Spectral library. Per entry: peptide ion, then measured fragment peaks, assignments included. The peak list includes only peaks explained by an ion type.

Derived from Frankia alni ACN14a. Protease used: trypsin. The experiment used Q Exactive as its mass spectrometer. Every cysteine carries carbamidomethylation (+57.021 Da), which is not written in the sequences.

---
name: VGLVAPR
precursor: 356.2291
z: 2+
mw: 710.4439
msms:
- [70.066, 192, "imm. P"]
- [72.082, 842, "imm. V"]
- [86.097, 999, "imm. L/I"]
- [112.087, 39, "imm. R-NH3"]
- [129.103, 91, "a2"]
- [143.118, 76, "internal-GL-CO"]
- [157.097, 144, "b2"]
- [171.113, 50, "internal-GL"]
- [175.119, 214, "y1"]
- [185.165, 149, "internal-LV-CO"]
- [213.160, 51, "internal-LV"]
- [255.145, 120, "y2-NH3"]
- [270.182, 106, "b3"]
- [272.172, 105, "y2"]
- [343.209, 320, "y3"]
- [442.278, 449, "y4"]
- [555.362, 105, "y5"]
- [612.384, 356, "y6"]
Estimated confidence: confident, 99%

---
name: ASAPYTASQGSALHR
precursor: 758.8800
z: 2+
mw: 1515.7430
msms:
- [136.076, 91, "imm. Y"]
- [159.076, 100, "b2"]
- [169.097, 93, "internal-AP"]
- [175.119, 406, "y1"]
- [212.103, 311, "b3-H2O"]
- [233.129, 650, "internal-PY-CO"]
- [261.124, 368, "internal-PY"]
- [312.178, 233, "y2"]
- [344.161, 226, "internal-PYT-H2O"]
- [362.171, 316, "internal-PYT"]
- [425.261, 100, "y3"]
- [433.209, 151, "internal-APYT"]
- [514.269, 140, "y10(2+)"]
- [583.332, 96, "y5"]
- [595.801, 94, "y11(2+)"]
- [635.320, 440, "y12-H2O(2+)"]
- [640.353, 605, "y6"]
- [644.326, 999, "y12(2+)"]
- [679.844, 159, "y13(2+)"]
- [768.413, 331, "y7"]
- [855.443, 990, "y8"]
- [926.482, 803, "y9"]
- [1027.529, 936, "y10"]
- [1190.597, 391, "y11"]
- [1287.645, 461, "y12"]
Estimated confidence: confident, 99%

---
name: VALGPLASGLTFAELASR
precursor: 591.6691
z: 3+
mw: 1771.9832
msms:
- [143.118, 339, "a2"]
- [155.082, 121, "internal-GP"]
- [171.113, 498, "b2"]
- [175.119, 323, "y1"]
- [183.149, 151, "internal-PL-CO"]
- [187.144, 340, "internal-LT-CO"]
- [191.118, 108, "internal-FA-CO"]
- [201.087, 110, "internal-AE"]
- [211.144, 104, "internal-PL"]
- [215.139, 169, "internal-LT"]
- [219.113, 108, "internal-FA"]
- [221.129, 260, "internal-TF-CO"]
- [249.124, 94, "internal-TF"]
- [262.151, 278, "y2"]
- [268.165, 140, "internal-LGP"]
- [282.181, 97, "internal-PLA"]
- [333.188, 554, "y3"]
- [446.272, 604, "y4"]
- [551.358, 98, "b6"]
- [557.304, 92, "y5-H2O"]
- [575.315, 889, "y5"]
- [622.388, 107, "b7"]
- [646.352, 999, "y6"]
- [766.449, 142, "b9"]
- [793.421, 686, "y7"]
- [894.468, 490, "y8"]
- [962.565, 178, "b11-H2O"]
- [1064.578, 108, "y10"]
- [1133.601, 94, "y11-H2O"]
- [1151.607, 182, "y11"]
- [1222.650, 120, "y12"]
Estimated confidence: confident, 99%